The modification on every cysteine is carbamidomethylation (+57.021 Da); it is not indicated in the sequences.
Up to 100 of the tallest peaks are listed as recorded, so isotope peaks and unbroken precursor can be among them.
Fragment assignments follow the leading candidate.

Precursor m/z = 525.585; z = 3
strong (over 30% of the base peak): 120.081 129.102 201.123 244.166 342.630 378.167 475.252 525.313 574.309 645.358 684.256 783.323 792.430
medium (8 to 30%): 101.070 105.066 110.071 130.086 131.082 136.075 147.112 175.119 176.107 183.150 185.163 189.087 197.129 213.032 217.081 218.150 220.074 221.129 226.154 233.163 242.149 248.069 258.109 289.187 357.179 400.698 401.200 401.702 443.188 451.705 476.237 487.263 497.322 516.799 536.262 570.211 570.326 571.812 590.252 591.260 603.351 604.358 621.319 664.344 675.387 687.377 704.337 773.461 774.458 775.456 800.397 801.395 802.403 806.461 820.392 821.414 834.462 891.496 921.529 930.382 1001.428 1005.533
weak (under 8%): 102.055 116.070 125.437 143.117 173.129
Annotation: {"147.112": "y1+ +K", "218.150": "y2+ +A", "289.187": "y3+ +A", "475.252": "y5+ +GE", "645.358": "y7+ +AV", "792.430": "y8+ +F", "891.496": "y9+ +V", "1005.533": "y10+ +N", "664.344": "y13++ +NAH", "248.069": "b2+ +SC", "570.211": "b5+ +NAH", "684.256": "b6+ +N", "342.630": "b6++", "783.323": "b7+ +V", "930.382": "b8+ +F", "1001.428": "b9+ +A", "129.102": "y1-H2O+", "130.086": "y1-NH3+", "201.123": "y2-NH3+", "401.200": "y4-NH3+", "220.074": "a2+", "258.109": "internal-GEA", "357.179": "internal-AVGE", "102.055": "imm(E)", "110.071": "imm(H)", "120.081": "imm(F)"}
Likeliest peptide: SCNAHNVFAVGEAAK
Match confidence: 99%
Close rivals: none close
Monoisotopic mass: 1573.7307 Da
Explained intensity: 45%
Bond coverage: 10 of 14
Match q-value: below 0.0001
Neutral mass: 1573.733 Da
Order taken from the database: S1-C2, N3-H5, G11-E12

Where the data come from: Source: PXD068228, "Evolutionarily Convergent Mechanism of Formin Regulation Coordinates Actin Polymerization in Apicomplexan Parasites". This one is from Toxoplasma gondii ME49. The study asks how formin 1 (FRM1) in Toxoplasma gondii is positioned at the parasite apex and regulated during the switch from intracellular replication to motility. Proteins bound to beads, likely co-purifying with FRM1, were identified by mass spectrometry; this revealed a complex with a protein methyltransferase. Experimental condition: strain: ME49; extract: in-gel tryptic digest. The enzyme used for digestion was trypsin. Acquisition was done on Orbitrap Eclipse.